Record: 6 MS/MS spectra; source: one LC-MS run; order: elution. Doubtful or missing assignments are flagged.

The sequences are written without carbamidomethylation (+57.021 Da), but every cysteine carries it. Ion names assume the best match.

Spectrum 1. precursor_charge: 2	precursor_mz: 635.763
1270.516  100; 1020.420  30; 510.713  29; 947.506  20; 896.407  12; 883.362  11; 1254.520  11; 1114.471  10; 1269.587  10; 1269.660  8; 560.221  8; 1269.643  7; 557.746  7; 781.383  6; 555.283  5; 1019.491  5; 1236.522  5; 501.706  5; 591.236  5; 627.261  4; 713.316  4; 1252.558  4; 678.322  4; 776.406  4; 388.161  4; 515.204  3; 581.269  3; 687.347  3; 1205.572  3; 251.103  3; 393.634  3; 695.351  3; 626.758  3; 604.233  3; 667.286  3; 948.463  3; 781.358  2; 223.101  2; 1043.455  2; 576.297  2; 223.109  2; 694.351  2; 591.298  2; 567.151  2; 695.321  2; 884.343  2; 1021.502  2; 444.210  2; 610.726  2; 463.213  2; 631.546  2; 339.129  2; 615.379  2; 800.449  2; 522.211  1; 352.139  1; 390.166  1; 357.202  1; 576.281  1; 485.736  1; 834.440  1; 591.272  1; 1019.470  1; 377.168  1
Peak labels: no assignments
Possible identities: no reliable match

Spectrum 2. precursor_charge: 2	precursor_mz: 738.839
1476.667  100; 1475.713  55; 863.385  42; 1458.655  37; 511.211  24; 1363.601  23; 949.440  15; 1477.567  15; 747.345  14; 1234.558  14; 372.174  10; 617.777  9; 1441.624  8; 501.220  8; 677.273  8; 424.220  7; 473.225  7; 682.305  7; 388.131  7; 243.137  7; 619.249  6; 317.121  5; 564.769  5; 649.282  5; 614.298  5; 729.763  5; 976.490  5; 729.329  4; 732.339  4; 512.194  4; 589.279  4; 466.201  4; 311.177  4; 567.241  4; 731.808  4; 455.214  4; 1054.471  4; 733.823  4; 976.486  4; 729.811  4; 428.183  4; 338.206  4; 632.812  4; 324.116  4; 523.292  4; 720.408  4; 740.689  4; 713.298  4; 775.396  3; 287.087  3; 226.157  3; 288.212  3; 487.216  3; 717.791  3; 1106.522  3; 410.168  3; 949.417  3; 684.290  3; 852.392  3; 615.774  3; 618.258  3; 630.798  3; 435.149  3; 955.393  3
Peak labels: 243.14: b2 | 372.17: b3 | 424.22: y4 | 473.23: a4 | 501.22: b4 | 523.29: y5 | 614.30: b5 | 617.78: y12²⁺ | 682.31: y13²⁺ | 863.39: y9 | 976.49: y10 | 1234.56: y12 | 1363.60: y13
Possible identities: {"IEEELGDD(-h2o)AVYGGK": "low, 45%", "IEEELGD(-h2o)DAVYGGK": "low, 45%"}
The doubt is over which residue is modified.

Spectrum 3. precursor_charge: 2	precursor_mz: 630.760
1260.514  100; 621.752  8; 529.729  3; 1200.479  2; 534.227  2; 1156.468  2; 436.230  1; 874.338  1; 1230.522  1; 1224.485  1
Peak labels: 436.23: y3 | 529.73: y9²⁺ | 534.23: y4-NH3 | 621.75: precursor-H2O²⁺ | 874.34: y7 | 1156.47: y10-NH3 | 1260.51: precursor
Possible identities: {"SDLADAVDFNR with a calcium ion in place of two protons (+37.947 Da) (unlocalised)": "low, 40%"}

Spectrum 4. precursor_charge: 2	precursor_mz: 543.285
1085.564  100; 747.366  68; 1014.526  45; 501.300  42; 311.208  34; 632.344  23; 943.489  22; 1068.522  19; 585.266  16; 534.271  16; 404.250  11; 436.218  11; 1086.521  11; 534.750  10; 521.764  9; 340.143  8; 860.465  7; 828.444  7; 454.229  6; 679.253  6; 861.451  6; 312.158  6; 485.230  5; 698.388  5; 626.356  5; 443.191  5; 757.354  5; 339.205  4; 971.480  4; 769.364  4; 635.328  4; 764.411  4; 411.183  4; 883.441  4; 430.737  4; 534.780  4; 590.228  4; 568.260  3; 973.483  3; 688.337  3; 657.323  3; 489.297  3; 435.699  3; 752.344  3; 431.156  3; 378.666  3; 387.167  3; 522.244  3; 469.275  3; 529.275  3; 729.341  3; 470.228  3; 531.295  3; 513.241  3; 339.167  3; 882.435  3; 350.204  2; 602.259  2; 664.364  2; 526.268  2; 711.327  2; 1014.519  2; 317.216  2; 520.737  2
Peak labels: 311.21: a4 | 317.22: y3 | 339.21: b4 | 404.25: y4 | 430.74: y8²⁺ | 431.16: internal DMPS | 436.22: b5-H2O | 454.23: b5 | 501.30: y5 | 534.78: precursor-NH3²⁺ | 585.27: b6 | 632.34: y6 | 747.37: y7 | 769.36: b8 | 860.47: y8 | 882.44: b9 | 943.49: y9 | 1014.53: y10 | 1085.56: precursor
Possible identities: {"AAT(-h2o)LDMPSLGK": "fairly high, 90%"}
Formula: C47H80N12O15S

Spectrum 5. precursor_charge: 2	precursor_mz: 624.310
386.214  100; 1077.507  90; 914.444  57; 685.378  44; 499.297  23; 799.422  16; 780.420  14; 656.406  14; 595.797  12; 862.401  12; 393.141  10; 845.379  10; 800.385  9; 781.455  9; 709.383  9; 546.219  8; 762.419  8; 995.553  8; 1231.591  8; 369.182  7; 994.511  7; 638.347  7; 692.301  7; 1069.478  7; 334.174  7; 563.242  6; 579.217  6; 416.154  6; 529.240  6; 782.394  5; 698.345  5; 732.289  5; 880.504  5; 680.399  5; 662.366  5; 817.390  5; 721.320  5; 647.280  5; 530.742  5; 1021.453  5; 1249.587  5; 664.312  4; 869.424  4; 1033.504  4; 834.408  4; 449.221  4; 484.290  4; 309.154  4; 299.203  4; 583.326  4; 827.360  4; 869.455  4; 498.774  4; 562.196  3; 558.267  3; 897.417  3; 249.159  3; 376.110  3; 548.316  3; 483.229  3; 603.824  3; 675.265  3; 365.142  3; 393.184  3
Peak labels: 334.17: b3 | 369.18: y3-NH3 | 386.21: y3 | 393.14: internal YN(deam)N | 416.15: internal N(deam)NW | 449.22: y7-NH3²⁺ | 499.30: y4 | 529.24: internal N(deam)NWI | 530.74: y8-NH3²⁺ | 546.22: b5-NH3 | 563.24: b5 | 579.22: internal YN(deam)NW | 595.80: y9²⁺ | 685.38: y5 | 732.29: b6-NH3 | 782.39: y6-NH3 | 799.42: y6 | 834.41: a7 | 845.38: b7-NH3 | 862.40: b7 | 897.42: y7-NH3 | 914.44: y7 | 1077.51: y8
Possible identities: {"GLYN(deam)NWIPNR": "high, 99%"}
Formula: C57H82N16O16

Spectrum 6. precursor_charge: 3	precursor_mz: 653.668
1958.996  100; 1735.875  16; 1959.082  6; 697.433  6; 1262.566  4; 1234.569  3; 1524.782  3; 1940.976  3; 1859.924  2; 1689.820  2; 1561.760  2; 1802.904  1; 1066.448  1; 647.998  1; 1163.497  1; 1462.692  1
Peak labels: 648.00: precursor-NH3³⁺ | 697.43: y6 | 1066.45: b11 | 1163.50: b12 | 1234.57: a13 | 1262.57: b13 | 1462.69: y14 | 1561.76: y15 | 1689.82: y16 | 1802.90: y17 | 1859.92: y18 | 1959.00: precursor
Possible identities: {"VGIQVSDASGNPVPLAQLR and a calcium ion in place of two protons (+37.947 Da), position not fixed by the fragments": "low, 40%"}

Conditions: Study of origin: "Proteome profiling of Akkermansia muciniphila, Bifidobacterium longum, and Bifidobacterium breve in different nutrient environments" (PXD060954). The sample was sourced from Akkermansia muciniphila ATCC BAA-835. Sample details: strain: ATCC BAA-835; treatment: monoculture; medium: BHI base medium; material: cell pellet; time: 24 h. Digestion: trypsin. Run on timsTOF Pro.